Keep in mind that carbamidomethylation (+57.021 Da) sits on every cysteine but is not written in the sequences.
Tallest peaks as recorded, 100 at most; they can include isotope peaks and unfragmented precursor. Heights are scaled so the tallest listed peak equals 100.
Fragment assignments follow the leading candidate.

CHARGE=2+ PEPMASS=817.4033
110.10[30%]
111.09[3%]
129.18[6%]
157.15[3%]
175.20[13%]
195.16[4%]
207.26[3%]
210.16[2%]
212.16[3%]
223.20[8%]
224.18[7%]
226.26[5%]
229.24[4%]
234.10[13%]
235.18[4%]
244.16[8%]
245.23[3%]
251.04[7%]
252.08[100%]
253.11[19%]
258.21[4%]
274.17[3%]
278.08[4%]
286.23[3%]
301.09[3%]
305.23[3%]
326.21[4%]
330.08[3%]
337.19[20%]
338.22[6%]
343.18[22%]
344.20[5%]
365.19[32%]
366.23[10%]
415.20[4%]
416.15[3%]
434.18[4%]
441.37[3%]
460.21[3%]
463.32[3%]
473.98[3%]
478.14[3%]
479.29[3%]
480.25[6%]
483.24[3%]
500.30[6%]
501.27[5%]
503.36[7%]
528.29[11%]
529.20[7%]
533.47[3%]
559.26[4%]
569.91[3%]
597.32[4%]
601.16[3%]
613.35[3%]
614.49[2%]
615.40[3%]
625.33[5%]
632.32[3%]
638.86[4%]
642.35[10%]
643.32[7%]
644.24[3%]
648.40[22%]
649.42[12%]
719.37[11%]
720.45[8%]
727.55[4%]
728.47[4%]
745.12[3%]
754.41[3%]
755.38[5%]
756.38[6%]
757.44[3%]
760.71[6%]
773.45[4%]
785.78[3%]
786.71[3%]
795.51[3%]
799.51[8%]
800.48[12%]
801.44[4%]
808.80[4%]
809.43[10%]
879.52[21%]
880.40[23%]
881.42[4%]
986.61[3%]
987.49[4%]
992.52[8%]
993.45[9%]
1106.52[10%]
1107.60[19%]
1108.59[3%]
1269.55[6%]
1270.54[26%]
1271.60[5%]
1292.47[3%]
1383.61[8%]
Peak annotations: 175.20 y1 +R, 343.18 y3 +PA, 480.25 y4 +H, 648.40 y6 +PA, 719.37 y7 +A, 879.52 y8 +C, 992.52 y9 +I, 1106.52 y10 +N, 1269.55 y11 +Y, 252.08 b3 +GGH, 365.19 b4 +I, 528.29 b5 +Y, 642.35 b6 +N, 755.38 b7 +I, 986.61 b9 +CA, 157.15 y1-H2O, 229.24 y2-NH3, 326.21 y3-NH3, 463.32 y4-NH3, 234.10 b3-H2O, 625.33 b6-NH3, 337.19 a4, 500.30 a5, 110.10 imm. H, 366.23 b4 isotope, 649.42 y6 isotope
Suggested sequence: GGHIYNICAPAHPAR
Posterior probability: 99%
Close rivals: -
Calculated mass: 1632.7943 Da
Precursor mass error: -1.4 ppm
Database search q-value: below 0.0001
Neutral mass: 1632.792 Da

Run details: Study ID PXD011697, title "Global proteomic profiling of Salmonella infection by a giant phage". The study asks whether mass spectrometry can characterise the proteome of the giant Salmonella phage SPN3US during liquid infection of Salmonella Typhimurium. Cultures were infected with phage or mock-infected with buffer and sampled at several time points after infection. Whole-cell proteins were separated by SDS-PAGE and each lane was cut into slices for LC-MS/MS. Conditions of this sample: organism: Salmonella enterica serovar Typhimurium; material: cells; medium: M9CA medium with glucose. The protease used was trypsin. Recorded on Orbitrap Fusion Lumos. Fragment masses are of low resolution, good to about 0.5 m/z.